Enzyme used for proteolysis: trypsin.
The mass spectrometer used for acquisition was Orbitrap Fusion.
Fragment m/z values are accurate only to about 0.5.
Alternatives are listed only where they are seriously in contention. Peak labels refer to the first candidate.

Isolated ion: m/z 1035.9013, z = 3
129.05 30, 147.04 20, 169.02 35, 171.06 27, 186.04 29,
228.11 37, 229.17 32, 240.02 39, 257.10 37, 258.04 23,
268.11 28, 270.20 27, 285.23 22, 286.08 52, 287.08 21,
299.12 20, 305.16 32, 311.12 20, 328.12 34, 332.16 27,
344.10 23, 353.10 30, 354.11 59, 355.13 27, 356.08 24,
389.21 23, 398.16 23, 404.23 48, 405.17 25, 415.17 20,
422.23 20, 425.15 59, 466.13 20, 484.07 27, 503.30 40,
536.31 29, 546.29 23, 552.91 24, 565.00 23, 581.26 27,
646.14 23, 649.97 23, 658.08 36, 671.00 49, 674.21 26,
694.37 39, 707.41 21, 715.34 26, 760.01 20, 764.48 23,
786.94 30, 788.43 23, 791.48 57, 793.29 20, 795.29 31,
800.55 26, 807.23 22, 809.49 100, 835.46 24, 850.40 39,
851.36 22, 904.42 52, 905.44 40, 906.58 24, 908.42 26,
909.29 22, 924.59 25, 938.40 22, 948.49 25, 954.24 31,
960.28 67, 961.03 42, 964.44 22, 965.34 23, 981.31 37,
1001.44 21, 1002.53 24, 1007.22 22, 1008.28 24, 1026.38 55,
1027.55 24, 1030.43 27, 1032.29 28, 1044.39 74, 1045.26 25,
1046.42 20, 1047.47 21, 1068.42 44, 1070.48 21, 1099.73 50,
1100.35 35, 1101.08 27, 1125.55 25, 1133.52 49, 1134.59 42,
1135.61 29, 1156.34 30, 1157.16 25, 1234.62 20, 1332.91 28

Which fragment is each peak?
147.04 y1 +K; 305.16 y3 +SA; 404.23 y4 +V; 503.30 y5 +V; 904.42 y10; 1133.52 y12 +TQ; 1234.62 y13 +T; 809.49 y17++; 1007.22 y22++; 1099.73 y24++ +GK; 1156.34 y25++ +I; 960.28 y32+++; 171.06 b2 +VA; 228.11 b3 +G; 285.23 b4 +G; 795.29 b10; 908.42 b11 +I; 129.05 y1-H2O; 425.15 b6-H2O; 415.17 a6; 1134.59 y12 isotope

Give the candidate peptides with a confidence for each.
VAGGASPAALIGKPAGGLPATNTTQGSSAVVVSAK (high)